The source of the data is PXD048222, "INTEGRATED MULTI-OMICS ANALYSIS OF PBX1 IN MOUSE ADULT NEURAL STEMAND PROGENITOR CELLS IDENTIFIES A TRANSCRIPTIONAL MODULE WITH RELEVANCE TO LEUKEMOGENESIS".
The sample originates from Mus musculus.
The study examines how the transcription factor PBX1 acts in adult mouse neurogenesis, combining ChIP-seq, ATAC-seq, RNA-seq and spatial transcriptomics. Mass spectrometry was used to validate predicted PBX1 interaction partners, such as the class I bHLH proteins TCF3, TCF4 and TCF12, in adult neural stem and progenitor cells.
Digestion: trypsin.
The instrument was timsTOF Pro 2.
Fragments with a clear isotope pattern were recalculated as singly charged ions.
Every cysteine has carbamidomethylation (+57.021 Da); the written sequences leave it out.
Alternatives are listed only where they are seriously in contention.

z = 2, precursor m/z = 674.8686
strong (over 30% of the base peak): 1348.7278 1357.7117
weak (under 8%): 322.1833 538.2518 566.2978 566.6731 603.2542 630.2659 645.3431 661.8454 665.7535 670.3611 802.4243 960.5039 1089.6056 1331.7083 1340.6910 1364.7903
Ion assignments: 1348.7278 [precursor], 1089.6056 [y10], 645.3431 [y5-17], 322.1833 [y2]
Candidates:
#1 ASTLASGVPSRFR | low, 60%
Measured neutral mass: 1347.723 Da